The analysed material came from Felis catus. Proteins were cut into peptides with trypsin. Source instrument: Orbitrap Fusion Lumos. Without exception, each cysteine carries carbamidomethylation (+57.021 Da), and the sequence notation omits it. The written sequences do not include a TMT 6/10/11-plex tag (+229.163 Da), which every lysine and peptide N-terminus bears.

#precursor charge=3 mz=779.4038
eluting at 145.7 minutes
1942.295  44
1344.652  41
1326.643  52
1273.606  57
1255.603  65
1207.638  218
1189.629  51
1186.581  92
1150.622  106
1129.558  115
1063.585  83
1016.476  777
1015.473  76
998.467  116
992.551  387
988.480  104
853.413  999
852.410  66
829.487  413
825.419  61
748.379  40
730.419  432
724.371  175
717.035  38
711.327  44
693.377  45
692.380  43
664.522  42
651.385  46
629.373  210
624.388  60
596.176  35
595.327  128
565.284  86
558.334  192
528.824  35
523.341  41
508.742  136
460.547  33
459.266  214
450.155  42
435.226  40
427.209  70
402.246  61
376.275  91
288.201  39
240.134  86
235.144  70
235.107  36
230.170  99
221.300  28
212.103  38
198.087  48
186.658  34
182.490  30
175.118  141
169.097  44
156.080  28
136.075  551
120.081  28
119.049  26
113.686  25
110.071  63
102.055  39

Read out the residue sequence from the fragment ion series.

Neutral precursor mass: 2335.190 Da, from m/z 779.4038 at charge 3+.

Start at 19.018 (water plus a proton) and follow the y series from the C-terminus:
y1 175.118: +156.100 = R
y2 288.201: +113.083 = L/I
y3 402.246: +114.045 = N
y4 459.266: +57.020 = G
y5 558.334: +99.068 = V
y6 629.373: +71.039 = A
y7 730.419: +101.046 = T
y8 829.487: +99.068 = V
y9 992.551: +163.064 = Y
y10 1063.585: +71.034 = A
y11 1150.622: +87.037 = S
y12 1207.638: +57.016 = G
Gap between the last y ion and the whole peptide (MH+): 1128.56 = a stretch of undetermined residues

b series | from N-terminus | start H+ (1.007):
b 595.327: +594.320 = a stretch of undetermined residues
b 724.371: +129.044 = E
b 853.413: +129.042 = E
b 1016.476: +163.063 = Y
b 1129.558: +113.082 = L/I
b 1186.581: +57.023 = G
b 1273.606: +87.025 = S
b 1344.652: +71.046 = A

So far the sequence reads [594.320 Da]EEYLGSAYVTAVGNLR, with masses in place of the unread parts. Any L could be I.

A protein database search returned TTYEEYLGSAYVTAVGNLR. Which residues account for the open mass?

594.320 = [+229.1629]-TTY (calculated 594.322)
Calculated mass 2335.190 Da; observed 2335.190 Da.

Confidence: 99%
What each peak is: {"853.413": "b5", "1016.476": "b6", "136.075": "immonium Y", "730.419": "y7", "829.487": "y8", "992.551": "y9", "1207.638": "y12", "459.266": "y4", "629.373": "y6", "558.334": "y5", "724.371": "b4", "175.118": "y1", "595.327": "b3", "998.467": "b6-18", "1129.558": "b7", "1150.622": "y11", "988.480": "a6", "230.170": "intact tag", "1186.581": "b8", "1063.585": "y10", "1255.603": "b9-18", "825.419": "a5", "402.246": "y3", "1273.606": "b9", "1326.643": "b10-18", "1189.629": "y12-18", "1344.652": "b10", "435.226": "int AYVT", "102.055": "immonium E", "288.201": "y2", "235.107": "int AY"}